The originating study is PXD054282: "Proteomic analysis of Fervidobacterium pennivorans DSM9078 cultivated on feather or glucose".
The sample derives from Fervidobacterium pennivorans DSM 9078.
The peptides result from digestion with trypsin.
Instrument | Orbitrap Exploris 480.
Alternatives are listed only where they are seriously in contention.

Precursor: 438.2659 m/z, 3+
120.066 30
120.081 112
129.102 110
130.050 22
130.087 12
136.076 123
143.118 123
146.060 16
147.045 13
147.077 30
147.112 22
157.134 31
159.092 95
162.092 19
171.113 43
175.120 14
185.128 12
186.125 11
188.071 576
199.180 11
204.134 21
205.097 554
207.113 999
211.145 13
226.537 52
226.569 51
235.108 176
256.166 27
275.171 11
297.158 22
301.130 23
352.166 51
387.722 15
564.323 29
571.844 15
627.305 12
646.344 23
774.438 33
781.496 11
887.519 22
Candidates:
1) GLAAILKEEIAGK	fairly high
Calculated mass: 1311.7762 Da
Precursor error: -0.3 ppm
Share of listed intensity explained: 13%
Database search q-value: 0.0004
Precursor neutral mass: 1311.776 Da
Stretches of unproven order: G1-L2, A3-I5, E8-I10
Identified fragments: y1-H2O at 129.102 | y1-NH3 at 130.087 | a2 at 143.118 | y1 at 147.112 | b2 at 171.113 | y2-H2O at 186.125 | y2 at 204.134 | y3 at 275.171 | y7^2+ at 387.722 | y11^2+ at 571.844 | y6 at 646.344 | y7 at 774.438 | y8 at 887.519